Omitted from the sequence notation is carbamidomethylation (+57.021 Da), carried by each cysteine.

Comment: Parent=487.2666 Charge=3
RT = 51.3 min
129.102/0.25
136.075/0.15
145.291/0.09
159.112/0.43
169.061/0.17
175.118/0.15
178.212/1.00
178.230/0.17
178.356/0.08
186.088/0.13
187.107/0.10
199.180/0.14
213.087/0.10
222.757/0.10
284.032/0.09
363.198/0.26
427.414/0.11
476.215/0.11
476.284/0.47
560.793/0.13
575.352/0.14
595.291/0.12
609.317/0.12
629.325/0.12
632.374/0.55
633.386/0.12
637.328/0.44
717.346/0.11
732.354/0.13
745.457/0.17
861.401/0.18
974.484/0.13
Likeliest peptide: ANASEK(+114.04)LGVLTSR
Reliability: 0.99
Also possible: -
Modified residues: a diglycine remnant of ubiquitin on K6; Error: -0.7 ppm; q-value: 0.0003; From protein: DDB1- and CUL4-associated factor 13 (DCAF13, Q9NV06); Location: 354-366
Fragment annotation: 175.118: y1, 363.198: y3, 476.284: y4, 575.352: y5, 632.374: y6, 745.457: y7, 186.088: b2, 169.061: b2-NH3

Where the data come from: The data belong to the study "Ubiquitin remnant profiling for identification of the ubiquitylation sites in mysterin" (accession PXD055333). This sample is of Homo sapiens origin. Sample conditions: strain: HEK293T; material: cells; genotype: mysterin RING finger mutant (H4014N) overexpression; extract: K-ε-GG ubiquitin remnant peptide enrichment. Proteolytic enzyme: trypsin. Instrument: Orbitrap Fusion Lumos; fragmentation: HCD.